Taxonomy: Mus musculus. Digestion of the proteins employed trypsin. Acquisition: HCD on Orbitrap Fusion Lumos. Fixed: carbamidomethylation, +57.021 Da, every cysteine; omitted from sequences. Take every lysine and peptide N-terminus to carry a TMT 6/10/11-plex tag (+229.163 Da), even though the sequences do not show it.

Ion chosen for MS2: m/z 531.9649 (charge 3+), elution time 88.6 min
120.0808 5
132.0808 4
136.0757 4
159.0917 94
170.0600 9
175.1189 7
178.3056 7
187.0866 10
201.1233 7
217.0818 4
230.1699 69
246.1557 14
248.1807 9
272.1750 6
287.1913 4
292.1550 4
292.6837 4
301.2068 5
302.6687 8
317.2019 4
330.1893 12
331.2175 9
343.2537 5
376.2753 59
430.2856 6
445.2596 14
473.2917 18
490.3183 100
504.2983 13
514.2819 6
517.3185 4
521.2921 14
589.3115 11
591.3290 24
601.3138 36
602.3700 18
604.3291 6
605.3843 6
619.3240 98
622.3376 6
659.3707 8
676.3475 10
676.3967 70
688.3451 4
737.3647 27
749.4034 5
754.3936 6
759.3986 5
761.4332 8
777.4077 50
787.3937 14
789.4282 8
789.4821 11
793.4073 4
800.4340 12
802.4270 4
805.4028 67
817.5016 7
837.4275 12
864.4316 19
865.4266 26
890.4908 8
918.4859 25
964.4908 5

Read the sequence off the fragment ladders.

Precursor (3+) at m/z 531.9649: neutral mass 1592.873 Da.

y ladder as read from the C-terminus, with water plus a proton (19.018) as the base:
y1 376.2753: +357.2575 = K(+229.16)
y2 490.3183: +114.0430 = N
y3 676.3967: +186.0784 = W
y4 789.4821: +113.0854 = L/I
Interval from the last y ion to the full peptide (MH+): 804.40 = a gap that this step does not resolve

b series | from N-terminus | start H+ (1.007):
b1 331.2175: +330.2102 = T with the terminal +229.16
b2 445.2596: +114.0421 = N
b4 619.3240: +174.0644 = a mass that would fit S + S
b5 805.4028: +186.0788 = W
b6 918.4859: +113.0831 = L/I
Difference between MH+ less water and the last b ion: 657.38 = a gap that this step does not resolve

Putting the steps together: TN(174.0644 Da)WLWNK. This is not a full sequence. I and L are not distinguished.

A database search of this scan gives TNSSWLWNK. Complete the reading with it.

174.0644 = SS (calculated 174.064)
The peptide's calculated mass is 1592.872 Da.

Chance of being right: 0.99
Assignments: 490.3183 y(2) | 619.3240 b(4) | 159.0917 Imm-W | 676.3967 y(3) | 230.1699 cleaved tag | 805.4028 b(5) | 376.2753 y(1) | 777.4077 a(5) | 601.3138 b(4)-H2O | 918.4859 b(6) | 591.3290 a(4) | 473.2917 y(2)-NH3 | 445.2596 b(2) | 787.3937 b(5)-H2O | 504.2983 a(3) | 330.1893 y(3)-NH3²⁺ | 789.4821 y(4) | 331.2175 b(1) | 890.4908 a(6) | 659.3707 y(3)-NH3 | 514.2819 b(3)-H2O